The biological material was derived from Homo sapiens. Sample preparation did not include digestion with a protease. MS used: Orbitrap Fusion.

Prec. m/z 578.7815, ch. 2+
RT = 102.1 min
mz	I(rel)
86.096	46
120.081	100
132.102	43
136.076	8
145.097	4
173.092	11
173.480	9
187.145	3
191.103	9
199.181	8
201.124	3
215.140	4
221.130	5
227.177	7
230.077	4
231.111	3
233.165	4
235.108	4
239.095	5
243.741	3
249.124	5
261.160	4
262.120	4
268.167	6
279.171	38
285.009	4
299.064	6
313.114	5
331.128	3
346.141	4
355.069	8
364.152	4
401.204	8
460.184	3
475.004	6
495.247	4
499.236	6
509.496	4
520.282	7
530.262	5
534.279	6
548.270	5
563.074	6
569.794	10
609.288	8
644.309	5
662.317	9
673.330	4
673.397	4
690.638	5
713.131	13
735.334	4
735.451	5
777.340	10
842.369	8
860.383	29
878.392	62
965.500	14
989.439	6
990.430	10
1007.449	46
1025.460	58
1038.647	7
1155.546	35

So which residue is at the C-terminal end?
L/I (leucine or isoleucine).

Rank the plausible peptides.
ATLDFNDTFL (confidence 99%)

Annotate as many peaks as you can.
m/z 86.096: L/I immonium
m/z 120.081: F immonium
m/z 132.102: y1
m/z 145.097: a2
m/z 173.092: b2
m/z 187.145: int. TL-CO
m/z 215.140: int. TL
m/z 221.130: int. TF-CO
m/z 230.077: int. ND
m/z 231.111: int. TF-H2O
m/z 249.124: int. TF
m/z 261.160: y2-H2O
m/z 262.120: int. FN
m/z 268.167: b3-H2O
m/z 279.171: y2
m/z 313.114: int. NDT-H2O
m/z 331.128: int. NDT
m/z 346.141: int. DTF-H2O
m/z 364.152: int. DTF
m/z 401.204: b4
m/z 495.247: y4
m/z 520.282: a5
m/z 530.262: b5-H2O
m/z 548.270: b5
m/z 609.288: y5
m/z 644.309: b6-H2O
m/z 662.317: b6
m/z 777.340: b7
m/z 860.383: b8-H2O
m/z 878.392: b8
m/z 1007.449: b9-H2O
m/z 1025.460: b9

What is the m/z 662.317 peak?
The peak at m/z 662.317 is b6: the first 6 residues (ATLDFN), charge 1+.

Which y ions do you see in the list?
y1, y2, y4 and y5.

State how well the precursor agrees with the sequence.
We calculate m/z 578.7797, so the error is +3.1 ppm.

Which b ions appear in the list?
b2, b4, b5, b6, b7, b8 and b9.